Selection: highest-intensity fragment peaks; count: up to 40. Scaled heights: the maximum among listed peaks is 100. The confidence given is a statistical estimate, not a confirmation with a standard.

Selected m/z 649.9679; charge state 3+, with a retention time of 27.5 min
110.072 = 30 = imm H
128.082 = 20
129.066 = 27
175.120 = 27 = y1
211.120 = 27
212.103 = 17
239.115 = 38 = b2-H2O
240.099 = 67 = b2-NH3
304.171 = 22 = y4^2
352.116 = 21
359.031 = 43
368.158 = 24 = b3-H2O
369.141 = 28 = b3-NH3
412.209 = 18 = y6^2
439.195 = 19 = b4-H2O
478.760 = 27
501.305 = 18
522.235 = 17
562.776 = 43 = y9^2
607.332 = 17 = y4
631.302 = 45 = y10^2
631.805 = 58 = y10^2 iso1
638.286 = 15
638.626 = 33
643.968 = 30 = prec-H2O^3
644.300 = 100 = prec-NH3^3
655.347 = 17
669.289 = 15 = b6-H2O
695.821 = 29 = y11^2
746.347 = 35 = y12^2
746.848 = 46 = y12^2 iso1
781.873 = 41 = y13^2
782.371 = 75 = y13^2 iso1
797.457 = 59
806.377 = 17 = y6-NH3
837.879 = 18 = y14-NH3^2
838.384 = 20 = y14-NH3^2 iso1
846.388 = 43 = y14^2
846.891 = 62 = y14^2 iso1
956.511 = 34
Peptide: QQEATEHATESEERFR (0.99)
Modifications: none | Elemental formula: C79H122N26O32 | Calculated monoisotopic mass: 1946.8718 Da | Precursor error: +5.1 ppm | Backbone bonds with an ion: 9 of 15 | Organism: Homo sapiens | Observed mass: 1946.882 Da | Residues the ladder does not order: A8-E10, S11-E12, E13-F15

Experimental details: The sample derives from Homo sapiens. Fragmentation method: HCD.